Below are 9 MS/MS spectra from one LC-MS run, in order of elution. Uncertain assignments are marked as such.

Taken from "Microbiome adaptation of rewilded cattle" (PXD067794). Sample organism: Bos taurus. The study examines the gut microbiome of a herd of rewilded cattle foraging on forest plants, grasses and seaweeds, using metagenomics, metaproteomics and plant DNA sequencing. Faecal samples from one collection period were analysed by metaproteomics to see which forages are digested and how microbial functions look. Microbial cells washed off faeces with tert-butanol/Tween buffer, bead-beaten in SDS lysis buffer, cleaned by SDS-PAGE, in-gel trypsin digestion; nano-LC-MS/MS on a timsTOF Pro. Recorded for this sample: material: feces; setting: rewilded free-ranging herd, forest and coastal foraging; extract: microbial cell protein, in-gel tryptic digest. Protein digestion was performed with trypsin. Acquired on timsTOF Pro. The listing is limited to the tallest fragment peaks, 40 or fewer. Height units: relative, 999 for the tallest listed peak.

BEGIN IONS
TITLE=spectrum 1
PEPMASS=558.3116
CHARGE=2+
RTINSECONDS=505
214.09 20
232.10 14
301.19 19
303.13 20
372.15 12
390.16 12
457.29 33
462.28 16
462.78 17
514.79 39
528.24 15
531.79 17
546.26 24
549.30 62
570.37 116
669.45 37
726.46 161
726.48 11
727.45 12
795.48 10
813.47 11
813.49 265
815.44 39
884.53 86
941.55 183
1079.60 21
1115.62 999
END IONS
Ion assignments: 726.46: y6; 813.49: y7 +S; 941.55: y8 +Q; 514.79: y9^2 +S; 303.13: b3 +SSQ; 390.16: b4 +S; 795.48: y7-18; 462.28: y8-18^2; 372.15: b4-18; 549.30: prec-18^2; 1115.62: prec; 462.78: y8-18^2 M+1
Hits: {"SSQSVLKPNR": "very likely"}

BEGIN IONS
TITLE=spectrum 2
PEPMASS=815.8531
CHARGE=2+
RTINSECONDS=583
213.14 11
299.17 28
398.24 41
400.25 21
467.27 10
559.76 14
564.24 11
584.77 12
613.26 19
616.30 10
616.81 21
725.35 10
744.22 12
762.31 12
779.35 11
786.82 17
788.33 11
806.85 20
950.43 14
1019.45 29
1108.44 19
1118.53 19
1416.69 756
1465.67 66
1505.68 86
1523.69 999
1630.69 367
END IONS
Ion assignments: no assignments
Hits: no peptide assigned

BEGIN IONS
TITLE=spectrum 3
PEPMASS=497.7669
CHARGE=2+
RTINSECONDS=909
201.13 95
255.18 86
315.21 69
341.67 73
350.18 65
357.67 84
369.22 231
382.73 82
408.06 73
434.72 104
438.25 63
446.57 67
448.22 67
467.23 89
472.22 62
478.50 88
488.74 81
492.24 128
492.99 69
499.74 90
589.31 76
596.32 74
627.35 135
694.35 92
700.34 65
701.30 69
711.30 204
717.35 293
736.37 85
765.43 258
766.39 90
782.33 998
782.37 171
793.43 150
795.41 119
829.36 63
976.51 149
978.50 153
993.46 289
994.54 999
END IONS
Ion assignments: no assignments
Hits: unidentified

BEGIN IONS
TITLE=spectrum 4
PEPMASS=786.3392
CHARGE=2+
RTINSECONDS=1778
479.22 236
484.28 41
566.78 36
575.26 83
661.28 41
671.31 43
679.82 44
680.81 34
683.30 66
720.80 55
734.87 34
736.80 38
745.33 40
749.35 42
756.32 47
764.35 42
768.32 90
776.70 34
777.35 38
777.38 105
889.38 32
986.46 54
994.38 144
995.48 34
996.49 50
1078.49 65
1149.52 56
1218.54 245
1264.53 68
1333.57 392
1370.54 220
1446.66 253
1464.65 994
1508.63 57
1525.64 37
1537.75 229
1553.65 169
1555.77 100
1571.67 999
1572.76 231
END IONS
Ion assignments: no assignments
Hits: no confident match

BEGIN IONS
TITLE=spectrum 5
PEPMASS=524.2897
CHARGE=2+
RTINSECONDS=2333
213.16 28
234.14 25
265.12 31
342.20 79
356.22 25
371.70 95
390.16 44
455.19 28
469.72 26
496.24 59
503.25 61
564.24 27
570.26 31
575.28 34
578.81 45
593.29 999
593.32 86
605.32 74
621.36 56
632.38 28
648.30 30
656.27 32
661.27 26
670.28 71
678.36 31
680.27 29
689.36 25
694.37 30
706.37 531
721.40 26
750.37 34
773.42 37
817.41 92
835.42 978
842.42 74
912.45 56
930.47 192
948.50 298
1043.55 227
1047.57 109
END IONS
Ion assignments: 496.24: y4; 593.29: y5 +P; 706.37: y6 +L; 835.42: y7 +E; 948.50: y8 +L; 342.20: b3 +VLE; 575.28: y5-18; 689.36: y6-17; 817.41: y7-18; 1047.57: prec; 356.22: int LEL; 390.16: int PYE; 503.25: int ELPY
Hits: {"VLELPYEGK": "very likely"}

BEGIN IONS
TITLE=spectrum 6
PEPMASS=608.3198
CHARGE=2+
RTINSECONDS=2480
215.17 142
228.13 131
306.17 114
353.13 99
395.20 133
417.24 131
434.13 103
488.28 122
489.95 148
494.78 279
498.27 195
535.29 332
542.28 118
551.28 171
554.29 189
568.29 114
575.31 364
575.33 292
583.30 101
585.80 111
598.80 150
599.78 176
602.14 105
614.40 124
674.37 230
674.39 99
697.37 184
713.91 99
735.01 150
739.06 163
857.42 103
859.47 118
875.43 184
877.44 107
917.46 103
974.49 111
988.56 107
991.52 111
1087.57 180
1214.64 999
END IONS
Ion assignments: 575.31: y5; 859.47: y8 +GRA; 974.49: y9 +D; 1087.57: y10 +I; 535.29: y10-18^2
Hits: {"QIDGRAAEVEK": "likely"}

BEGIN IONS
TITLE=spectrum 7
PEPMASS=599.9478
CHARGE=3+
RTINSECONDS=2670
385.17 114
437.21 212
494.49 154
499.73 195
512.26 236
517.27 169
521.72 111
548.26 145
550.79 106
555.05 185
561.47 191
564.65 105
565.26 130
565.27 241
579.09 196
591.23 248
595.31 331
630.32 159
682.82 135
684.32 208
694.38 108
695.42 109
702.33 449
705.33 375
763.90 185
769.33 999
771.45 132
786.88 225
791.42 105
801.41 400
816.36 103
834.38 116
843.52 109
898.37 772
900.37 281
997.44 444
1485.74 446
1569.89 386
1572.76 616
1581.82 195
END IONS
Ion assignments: no assignments
Hits: not identified

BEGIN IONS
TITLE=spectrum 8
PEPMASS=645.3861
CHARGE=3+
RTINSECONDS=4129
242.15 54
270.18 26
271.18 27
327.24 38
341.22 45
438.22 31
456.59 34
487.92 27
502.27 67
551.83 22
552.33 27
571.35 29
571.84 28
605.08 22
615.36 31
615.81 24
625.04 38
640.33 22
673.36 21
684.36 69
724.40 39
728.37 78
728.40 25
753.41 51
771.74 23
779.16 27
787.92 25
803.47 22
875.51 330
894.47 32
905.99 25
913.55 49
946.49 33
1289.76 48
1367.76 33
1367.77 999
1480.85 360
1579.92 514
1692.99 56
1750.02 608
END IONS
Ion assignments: no assignments
Hits: not identified

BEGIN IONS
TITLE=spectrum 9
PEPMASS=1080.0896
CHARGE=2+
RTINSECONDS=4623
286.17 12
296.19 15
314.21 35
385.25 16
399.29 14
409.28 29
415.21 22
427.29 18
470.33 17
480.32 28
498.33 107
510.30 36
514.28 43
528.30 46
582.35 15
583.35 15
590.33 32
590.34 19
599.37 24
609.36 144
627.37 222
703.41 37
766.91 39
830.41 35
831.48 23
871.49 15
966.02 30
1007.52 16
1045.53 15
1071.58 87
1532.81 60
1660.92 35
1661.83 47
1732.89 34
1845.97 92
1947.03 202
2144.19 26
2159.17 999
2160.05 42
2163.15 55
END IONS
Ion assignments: no assignments
Hits: unidentified